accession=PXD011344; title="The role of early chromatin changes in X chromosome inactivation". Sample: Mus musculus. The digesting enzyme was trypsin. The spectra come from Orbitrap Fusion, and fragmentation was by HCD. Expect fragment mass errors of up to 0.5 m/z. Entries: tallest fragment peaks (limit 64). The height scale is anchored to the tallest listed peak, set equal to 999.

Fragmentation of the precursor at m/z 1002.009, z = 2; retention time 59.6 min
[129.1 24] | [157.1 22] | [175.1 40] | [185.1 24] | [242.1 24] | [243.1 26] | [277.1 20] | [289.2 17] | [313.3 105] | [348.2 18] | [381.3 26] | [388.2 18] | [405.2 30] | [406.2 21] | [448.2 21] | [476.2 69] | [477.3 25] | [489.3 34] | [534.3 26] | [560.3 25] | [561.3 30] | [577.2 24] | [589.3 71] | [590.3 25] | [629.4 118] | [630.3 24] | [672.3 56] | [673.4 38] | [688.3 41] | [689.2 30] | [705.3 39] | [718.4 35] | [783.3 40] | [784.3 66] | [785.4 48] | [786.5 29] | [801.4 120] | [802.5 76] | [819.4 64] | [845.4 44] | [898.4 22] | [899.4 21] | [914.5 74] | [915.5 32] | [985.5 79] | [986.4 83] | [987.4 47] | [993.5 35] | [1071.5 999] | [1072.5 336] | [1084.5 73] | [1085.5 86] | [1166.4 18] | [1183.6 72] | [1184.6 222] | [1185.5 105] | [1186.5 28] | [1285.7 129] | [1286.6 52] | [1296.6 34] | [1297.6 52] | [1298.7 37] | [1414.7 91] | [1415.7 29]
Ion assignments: 175.1 -> y1 | 185.1 -> b2 | 289.2 -> y2 | 313.3 -> b3 | 388.2 -> y3 | 448.2 -> a4 | 476.2 -> b4 | 477.3 -> b4 13C | 561.3 -> a5 | 589.3 -> b5 | 590.3 -> b5 13C | 629.4 -> y6 | 630.3 -> y6 13C | 718.4 -> b6 | 801.4 -> b7-H2O | 819.4 -> b7 | 845.4 -> y8 | 914.5 -> b8-H2O | 1071.5 -> y10 | 1072.5 -> y10 13C | 1184.6 -> y11 | 1185.5 -> y11 13C | 1285.7 -> y12 | 1286.6 -> y12 13C | 1414.7 -> y13 | 1415.7 -> y13 13C
Top hit: ALQYLETIPESEPSGVNR [very high]
Chemical formula: C87H139N23O31; Residues whose order the peaks leave open: A1-L2, P9-E10, S11-E12, P13-G15